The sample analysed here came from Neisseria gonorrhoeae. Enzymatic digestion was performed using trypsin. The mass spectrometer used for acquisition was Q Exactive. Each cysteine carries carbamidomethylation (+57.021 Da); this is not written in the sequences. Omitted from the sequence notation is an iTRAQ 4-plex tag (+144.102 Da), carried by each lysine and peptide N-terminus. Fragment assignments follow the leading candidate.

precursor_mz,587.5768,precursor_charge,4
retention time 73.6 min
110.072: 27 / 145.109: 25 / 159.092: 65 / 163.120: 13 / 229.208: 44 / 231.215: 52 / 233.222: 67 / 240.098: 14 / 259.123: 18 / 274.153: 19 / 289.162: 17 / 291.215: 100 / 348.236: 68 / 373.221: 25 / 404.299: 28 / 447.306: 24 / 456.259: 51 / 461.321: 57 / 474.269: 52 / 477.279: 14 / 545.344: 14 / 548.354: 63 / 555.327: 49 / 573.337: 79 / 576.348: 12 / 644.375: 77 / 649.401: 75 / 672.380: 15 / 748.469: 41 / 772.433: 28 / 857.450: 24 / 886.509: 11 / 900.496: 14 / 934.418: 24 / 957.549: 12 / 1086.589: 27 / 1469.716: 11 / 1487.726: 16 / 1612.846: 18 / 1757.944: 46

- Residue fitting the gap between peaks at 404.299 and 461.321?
  With a residue mass of 57.021, glycine (G) matches the gap of 57.022.

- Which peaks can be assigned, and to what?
  291.215 -> y1, 404.299 -> y2, 461.321 -> y3, 548.354 -> y4, 649.401 -> y5, 748.469 -> y6, 274.153 -> b1, 373.221 -> b2, 474.269 -> b3, 573.337 -> b4, 644.375 -> b5, 772.433 -> b6, 900.496 -> b7, 1757.944 -> y15-NH3, 456.259 -> b3-H2O, 555.327 -> b4-H2O, 1469.716 -> b12-NH3, 545.344 -> a4, 159.092 -> immonium W, 145.109 -> tag ion

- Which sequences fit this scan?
  1. EVTVAQQQGTNWIVTSGLK (prob. 0.99)

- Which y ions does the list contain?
  y1, y2, y3, y4, y5 and y6.